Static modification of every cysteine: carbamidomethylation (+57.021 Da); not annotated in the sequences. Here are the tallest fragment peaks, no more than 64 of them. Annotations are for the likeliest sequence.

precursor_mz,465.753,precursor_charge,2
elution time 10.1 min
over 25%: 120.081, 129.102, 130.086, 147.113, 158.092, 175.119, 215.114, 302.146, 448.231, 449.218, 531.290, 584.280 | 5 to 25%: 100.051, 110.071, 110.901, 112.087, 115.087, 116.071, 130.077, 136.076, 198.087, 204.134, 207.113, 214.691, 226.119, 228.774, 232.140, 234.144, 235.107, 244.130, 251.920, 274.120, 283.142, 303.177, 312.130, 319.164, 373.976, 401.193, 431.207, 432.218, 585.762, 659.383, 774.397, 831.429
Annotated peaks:
ion	m/z
y1	175.119
y2	303.177
y3	432.218
y4	531.290
y5	659.383
y7	831.429
y1-NH3	158.092
a2	129.102
a3	244.130
imm(R-NH3)	112.087
Match: VGDKVEQR
Match probability: 99%
Modifications: none
Explained intensity: 40%
Backbone bonds with an ion: 6 of 7
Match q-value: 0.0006
Species: Drosophila melanogaster
Residues the ladder does not order: G2-D3

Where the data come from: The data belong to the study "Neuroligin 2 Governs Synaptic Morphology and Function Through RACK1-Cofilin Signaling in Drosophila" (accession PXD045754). The sample was obtained from Drosophila melanogaster. Recorded for this sample: extract: affinity pull-down. Cleavage enzyme: trypsin. The measurements used Q Exactive as the mass spectrometer and HCD for fragmentation.